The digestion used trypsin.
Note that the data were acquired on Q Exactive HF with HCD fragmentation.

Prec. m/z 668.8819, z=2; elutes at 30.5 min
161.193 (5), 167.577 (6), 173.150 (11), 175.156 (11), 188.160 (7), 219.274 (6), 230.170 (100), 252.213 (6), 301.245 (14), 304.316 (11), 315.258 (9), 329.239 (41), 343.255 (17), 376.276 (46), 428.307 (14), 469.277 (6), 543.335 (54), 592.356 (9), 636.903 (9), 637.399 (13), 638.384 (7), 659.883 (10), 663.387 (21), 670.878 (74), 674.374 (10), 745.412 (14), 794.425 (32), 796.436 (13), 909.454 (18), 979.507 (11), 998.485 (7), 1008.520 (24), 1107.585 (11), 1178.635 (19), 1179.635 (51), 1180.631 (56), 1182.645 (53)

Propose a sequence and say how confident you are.
[TMT6plex]-VVDMASEK[TMT6plex]
Chance of being right: 0.99

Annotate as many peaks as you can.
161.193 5 ?
167.577 6 ?
173.150 11 ?
175.156 11 ?
188.160 7 ?
219.274 6 ?
230.170 100 whole tag
252.213 6 ?
301.245 14 a(1)
304.316 11 ?
315.258 9 ?
329.239 41 b(1)
343.255 17 ?
376.276 46 y(1)
428.307 14 b(2)
469.277 6 ?
543.335 54 b(3)
592.356 9 y(3)
636.903 9 ?
637.399 13 ?
638.384 7 ?
659.883 10 precursor-H2O++
663.387 21 y(4)
670.878 74 ?
674.374 10 b(4)
745.412 14 b(5)
794.425 32 y(5)
796.436 13 ?
909.454 18 y(6)
979.507 11 ?
998.485 7 ?
1008.520 24 y(7)
1107.585 11 ?
1178.635 19 ?
1179.635 51 ?
1180.631 56 ?
1182.645 53 ?

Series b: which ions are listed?
b1, b2, b3, b4 and b5.

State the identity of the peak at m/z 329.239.
m/z 329.239 is identified as b(1), representing the first residue (V), charge 1+.

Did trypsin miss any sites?
There are none.

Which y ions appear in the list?
y1, y3, y4, y5, y6 and y7.